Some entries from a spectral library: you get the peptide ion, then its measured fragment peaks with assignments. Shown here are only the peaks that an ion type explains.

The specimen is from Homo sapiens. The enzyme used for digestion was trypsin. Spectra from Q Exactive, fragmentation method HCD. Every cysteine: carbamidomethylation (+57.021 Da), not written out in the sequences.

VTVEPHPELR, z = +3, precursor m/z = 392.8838
110.072   286 imm. H,
112.087   36 imm. R-NH3,
158.092   79 y1-NH3,
173.128   782 a2,
175.119   408 y1,
183.113   129 b2-H2O,
199.108   215 int. EP-CO,
201.123   464 b2,
207.124   162 int. PH-CO,
215.138   45 int. EL-CO,
227.102   279 int. EP,
229.118   46 int. VE,
235.119   587 int. PH,
243.133   39 int. EL,
257.653   49 y4++,
288.203   311 y2,
326.182   251 y5++,
340.186   71 int. PEL,
374.708   289 y6++,
417.246   33 y3,
430.224   188 y7-H2O++,
497.271   69 y4-NH3,
514.298   999 y4,
539.282   33 y9++,
651.357   115 y5,
748.409   576 y6,
859.439   56 y7-H2O,
877.451   131 y7
Match confidence: secure, 99%

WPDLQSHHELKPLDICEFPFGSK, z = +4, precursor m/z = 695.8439
110.072   134 imm. H,
120.081   397 imm. F,
129.102   439 y1-H2O,
130.086   67 y1-NH3,
133.043   85 imm. C(cam),
147.113   120 y1,
159.092   999 imm. W,
183.149   117 int. PL-CO,
211.144   64 int. PL,
213.087   108 int. PD,
215.139   81 int. EL-CO,
216.098   49 int. QS,
217.134   56 int. FP-CO,
234.145   63 y2,
243.133   43 int. EL,
245.129   52 int. FP,
267.109   47 int. HE,
290.080   53 int. CE,
291.166   150 y3,
326.171   231 int. PDL,
438.235   59 y4,
517.274   131 y5-H2O,
535.287   433 y5,
664.342   101 y6-H2O,
678.321   48 int. PDLQSH,
682.355   179 y6,
705.341   99 y12++,
811.398   135 y7,
840.408   49 b14-NH3++,
865.429   103 y22+++,
971.427   209 y8,
1084.512   94 y9,
1199.538   104 y10,
1409.677   141 y12
Match confidence: secure, 99%